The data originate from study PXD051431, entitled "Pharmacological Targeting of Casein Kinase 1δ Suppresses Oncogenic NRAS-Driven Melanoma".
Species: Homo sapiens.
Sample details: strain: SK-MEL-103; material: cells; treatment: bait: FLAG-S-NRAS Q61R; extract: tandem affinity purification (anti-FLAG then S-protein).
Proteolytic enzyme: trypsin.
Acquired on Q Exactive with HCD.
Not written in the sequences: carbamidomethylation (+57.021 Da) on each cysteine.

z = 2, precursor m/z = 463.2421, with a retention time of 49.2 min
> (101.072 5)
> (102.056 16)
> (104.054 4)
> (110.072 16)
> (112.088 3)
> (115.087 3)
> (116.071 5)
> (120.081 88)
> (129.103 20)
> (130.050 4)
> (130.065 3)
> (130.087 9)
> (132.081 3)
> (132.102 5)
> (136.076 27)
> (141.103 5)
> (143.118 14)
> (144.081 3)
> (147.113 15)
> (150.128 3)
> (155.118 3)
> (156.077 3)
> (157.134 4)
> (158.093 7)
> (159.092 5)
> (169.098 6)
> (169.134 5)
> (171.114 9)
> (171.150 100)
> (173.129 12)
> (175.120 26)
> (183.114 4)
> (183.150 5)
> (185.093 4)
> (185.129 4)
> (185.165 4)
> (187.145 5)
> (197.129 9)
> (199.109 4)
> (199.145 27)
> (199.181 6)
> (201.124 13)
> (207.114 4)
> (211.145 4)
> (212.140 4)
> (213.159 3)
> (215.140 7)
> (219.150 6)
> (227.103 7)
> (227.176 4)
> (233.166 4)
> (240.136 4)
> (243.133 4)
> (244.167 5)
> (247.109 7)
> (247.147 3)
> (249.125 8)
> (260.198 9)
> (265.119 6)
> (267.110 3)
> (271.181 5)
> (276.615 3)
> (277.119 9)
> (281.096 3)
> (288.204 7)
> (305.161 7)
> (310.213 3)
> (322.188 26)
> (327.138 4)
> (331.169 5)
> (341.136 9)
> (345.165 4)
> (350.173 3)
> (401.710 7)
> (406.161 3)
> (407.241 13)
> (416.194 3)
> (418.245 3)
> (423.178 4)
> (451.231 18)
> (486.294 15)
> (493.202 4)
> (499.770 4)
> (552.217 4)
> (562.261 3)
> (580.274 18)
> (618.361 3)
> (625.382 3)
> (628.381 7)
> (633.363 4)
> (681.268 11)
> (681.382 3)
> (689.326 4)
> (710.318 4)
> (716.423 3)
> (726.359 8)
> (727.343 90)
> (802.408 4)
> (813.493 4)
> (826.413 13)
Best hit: VVFQ(+0.98)EFR
Certainty: probable, 90%
PTMs: deamidation on Q4 | Calculated mass: 924.4705 Da | Precursor error: -0.9 ppm | Explained intensity: 50% | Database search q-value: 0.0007 | Protein's organism: Homo sapiens | Neutral mass: 924.470 Da | Residues whose order the peaks leave open: none
Assigned peaks: imm. E 102.056, imm. R-NH3 112.088, imm. F 120.081, y1-NH3 158.093, a2 171.150, y1 175.120, b2 199.145, int(VF-CO) 219.150, int(VF) 247.147, int(FQ(+0.98)-CO) 249.125, int(FQ(+0.98)) 277.119, y2-NH3 305.161, y2 322.188, int(FQ(+0.98)E) 406.161, y3 451.231, y4-H2O 562.261, y4 580.274, y5-NH3 710.318, y5 727.343, y6 826.413